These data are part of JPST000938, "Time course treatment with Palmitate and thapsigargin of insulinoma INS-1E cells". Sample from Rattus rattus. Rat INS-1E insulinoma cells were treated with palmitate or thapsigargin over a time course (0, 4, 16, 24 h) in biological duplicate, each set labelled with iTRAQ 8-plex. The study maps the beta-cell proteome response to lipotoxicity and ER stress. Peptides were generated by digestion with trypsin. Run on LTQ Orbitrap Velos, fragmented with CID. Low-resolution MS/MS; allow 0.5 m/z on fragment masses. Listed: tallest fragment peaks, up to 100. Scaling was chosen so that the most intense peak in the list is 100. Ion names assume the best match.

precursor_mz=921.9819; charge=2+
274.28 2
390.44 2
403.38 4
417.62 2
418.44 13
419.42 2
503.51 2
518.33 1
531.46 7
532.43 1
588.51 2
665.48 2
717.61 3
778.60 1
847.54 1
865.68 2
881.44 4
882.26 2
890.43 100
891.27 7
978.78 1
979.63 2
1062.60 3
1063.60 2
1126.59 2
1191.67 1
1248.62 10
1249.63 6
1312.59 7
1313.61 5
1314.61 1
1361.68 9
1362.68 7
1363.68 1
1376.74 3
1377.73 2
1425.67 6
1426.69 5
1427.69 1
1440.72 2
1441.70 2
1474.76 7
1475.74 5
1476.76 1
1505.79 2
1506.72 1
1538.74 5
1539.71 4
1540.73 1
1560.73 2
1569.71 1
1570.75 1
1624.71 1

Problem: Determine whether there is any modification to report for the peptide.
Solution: Yes. What should be reported: an iTRAQ 8-plex tag on the N-terminus and oxidation on M5.

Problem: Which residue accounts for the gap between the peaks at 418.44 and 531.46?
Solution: Gap: 113.02 | Match: leucine or isoleucine (L/I) | Residue mass: 113.08

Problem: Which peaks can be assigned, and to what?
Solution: 403.38: y3 +EVR | 1312.59: y11 | 1425.67: y12 +I | 418.44: b1 +[iTRAQ8plex]-L | 531.46: b2 +I | 717.61: b4 +GE | 1440.72: b10 | 419.42: b1 iso1 | 532.43: b2 iso1 | 1313.61: y11 iso1 | 1426.69: y12 iso1 | 1441.70: b10 iso1

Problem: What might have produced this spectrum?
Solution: [iTRAQ8plex]-LIGEM[Oxidation]NSLFDEVR
How sure: 0.99
Other contenders: none found

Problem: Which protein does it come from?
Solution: Syntaxin-18 (Stx18, Q68FW4, Rattus norvegicus), residues 241 to 253.